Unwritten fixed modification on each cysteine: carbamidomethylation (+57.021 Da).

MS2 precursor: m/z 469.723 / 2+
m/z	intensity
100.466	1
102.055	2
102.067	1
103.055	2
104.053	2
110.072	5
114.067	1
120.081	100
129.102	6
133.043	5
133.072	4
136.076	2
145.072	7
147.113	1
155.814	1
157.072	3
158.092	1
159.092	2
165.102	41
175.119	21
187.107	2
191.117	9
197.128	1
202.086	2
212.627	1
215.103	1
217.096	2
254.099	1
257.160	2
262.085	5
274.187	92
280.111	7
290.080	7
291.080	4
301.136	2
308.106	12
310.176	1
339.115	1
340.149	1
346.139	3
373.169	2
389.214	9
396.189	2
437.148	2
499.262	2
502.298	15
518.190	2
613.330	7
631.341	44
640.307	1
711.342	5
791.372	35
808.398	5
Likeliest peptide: FCEIDVR (confidence 99%)
Molecular formula: C40H63N11O13S | Monoisotopic mass: 937.4328 Da | Explained intensity: 75% | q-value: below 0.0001 | Measured neutral mass: 937.431 Da
Peak assignments:
100.466	1	?
102.055	2	imm. E
102.067	1	?
103.055	2	?
104.053	2	?
110.072	5	?
114.067	1	?
120.081	100	imm. F
129.102	6	?
133.043	5	imm. C(cam)
133.072	4	?
136.076	2	?
145.072	7	?
147.113	1	?
155.814	1	?
157.072	3	?
158.092	1	y1-NH3
159.092	2	?
165.102	41	?
175.119	21	y1
187.107	2	DV-CO internal
191.117	9	?
197.128	1	?
202.086	2	?
212.627	1	?
215.103	1	DV internal
217.096	2	?
254.099	1	?
257.160	2	y2-NH3
262.085	5	CE-CO internal
274.187	92	y2
280.111	7	a2
290.080	7	CE internal
291.080	4	?
301.136	2	?
308.106	12	b2
310.176	1	?
339.115	1	?
340.149	1	?
346.139	3	?
373.169	2	?
389.214	9	y3
396.189	2	y6 2+
437.148	2	b3
499.262	2	?
502.298	15	y4
518.190	2	CEID internal
613.330	7	y5-H2O
631.341	44	y5
640.307	1	?
711.342	5	?
791.372	35	y6
808.398	5	?

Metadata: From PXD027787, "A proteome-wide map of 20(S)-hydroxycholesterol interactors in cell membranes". Sample organism: Mus musculus. Proteolytic enzyme: trypsin. The fragmentation method was HCD.